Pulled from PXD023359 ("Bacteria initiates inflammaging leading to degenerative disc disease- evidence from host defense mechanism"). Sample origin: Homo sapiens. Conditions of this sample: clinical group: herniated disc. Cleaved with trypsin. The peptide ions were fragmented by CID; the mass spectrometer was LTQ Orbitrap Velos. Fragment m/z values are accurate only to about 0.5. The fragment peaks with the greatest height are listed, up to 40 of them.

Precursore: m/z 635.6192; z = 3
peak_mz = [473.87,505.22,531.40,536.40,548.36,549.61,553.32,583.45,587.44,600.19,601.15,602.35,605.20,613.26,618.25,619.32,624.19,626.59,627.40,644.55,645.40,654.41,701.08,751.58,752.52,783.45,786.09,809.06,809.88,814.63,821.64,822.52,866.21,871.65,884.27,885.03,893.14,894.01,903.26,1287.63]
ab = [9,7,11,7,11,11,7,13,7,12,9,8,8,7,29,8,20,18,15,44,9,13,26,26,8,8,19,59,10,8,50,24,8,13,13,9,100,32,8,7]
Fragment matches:
- y4, 553.32
- y5 +T, 654.41
- y6 +E, 783.45
- y7++ +Y, 473.87
- y8++ +D, 531.40
- y10 +PE, 1287.63
- y10++, 644.55
- y11++ +I, 701.08
- y12++ +T, 751.58
- y13++ +D, 809.06
- b4, 505.22
- b5 +I, 618.25
- b10++, 626.59
- y4-NH3, 536.40
- b5-H2O, 600.19
- b5 13C, 619.32
Top candidate: C[Propionamide]NDTIPEDYETHQLR
Probability correct: 75%
Neutral mass: 1903.836 Da